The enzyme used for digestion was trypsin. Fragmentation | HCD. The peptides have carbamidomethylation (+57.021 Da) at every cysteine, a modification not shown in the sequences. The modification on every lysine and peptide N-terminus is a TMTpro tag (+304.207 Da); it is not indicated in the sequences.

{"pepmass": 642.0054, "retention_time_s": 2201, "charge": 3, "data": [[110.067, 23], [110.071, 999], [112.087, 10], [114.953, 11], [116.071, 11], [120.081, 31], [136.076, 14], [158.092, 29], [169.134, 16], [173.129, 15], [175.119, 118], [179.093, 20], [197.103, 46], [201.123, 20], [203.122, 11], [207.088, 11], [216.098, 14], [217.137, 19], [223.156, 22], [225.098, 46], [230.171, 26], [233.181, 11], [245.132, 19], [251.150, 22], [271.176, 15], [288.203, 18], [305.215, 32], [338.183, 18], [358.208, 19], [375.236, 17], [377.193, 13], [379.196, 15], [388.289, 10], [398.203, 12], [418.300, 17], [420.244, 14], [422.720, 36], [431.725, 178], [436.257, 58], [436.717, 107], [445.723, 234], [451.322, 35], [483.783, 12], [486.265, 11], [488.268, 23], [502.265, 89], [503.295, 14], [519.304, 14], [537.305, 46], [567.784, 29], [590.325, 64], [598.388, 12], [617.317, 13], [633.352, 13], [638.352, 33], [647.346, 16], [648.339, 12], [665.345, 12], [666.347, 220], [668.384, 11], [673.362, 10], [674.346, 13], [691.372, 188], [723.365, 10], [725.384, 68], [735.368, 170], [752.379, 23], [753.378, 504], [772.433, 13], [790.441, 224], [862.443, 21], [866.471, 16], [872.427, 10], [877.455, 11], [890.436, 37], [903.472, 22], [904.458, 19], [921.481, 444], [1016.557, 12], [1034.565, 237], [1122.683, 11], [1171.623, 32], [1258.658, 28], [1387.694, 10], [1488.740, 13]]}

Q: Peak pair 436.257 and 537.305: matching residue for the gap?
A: The residue matching the gap of 101.048 is threonine (T), residue mass 101.048.

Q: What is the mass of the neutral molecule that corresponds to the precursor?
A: It is 1922.994 Da, since (m/z − 1.00728) × 3 gives that value.

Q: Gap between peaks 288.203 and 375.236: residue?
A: The match is serine (S): gap 87.033, residue mass 87.032.

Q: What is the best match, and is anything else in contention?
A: MTESHLMVTSQSLR
Est. probability: 99%

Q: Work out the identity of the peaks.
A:
110.07 imm(H)
753.38 b4
921.48 y8
1034.57 y9
445.72 b5++
790.44 y7
666.35 b3
691.37 y6
735.37 b4-H2O
175.12 y1
436.72 b5-H2O++
502.27 b6++
725.38 a4
590.33 y5
436.26 b1
197.10 int SH-CO
537.31 b2
225.10 int SH
890.44 b5
638.35 a3
1171.62 y10
305.22 whole tag
158.09 y1-NH3
567.78 b7++
1258.66 y11
251.15 int HL
903.47 y8-H2O
223.16 int HL-CO
862.44 a5
201.12 int VT
217.14 int LM-CO
358.21 y3-NH3
245.13 int LM
904.46 y8-NH3
338.18 int SHL
288.20 y2
375.24 y3
173.13 int VT-CO
271.18 y2-NH3
503.30 y4
216.10 int SQ
674.35 y6-NH3
1488.74 y13
772.43 y7-H2O
617.32 b8++
648.34 b3-H2O
1016.56 y9-H2O
486.27 y4-NH3
207.09 int SH-H2O
872.43 b5-H2O
673.36 y6-H2O
112.09 imm(R-NH3)
1387.69 y12

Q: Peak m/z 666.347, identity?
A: m/z 666.347 is b3: the first 3 residues (MTE), charge 1+.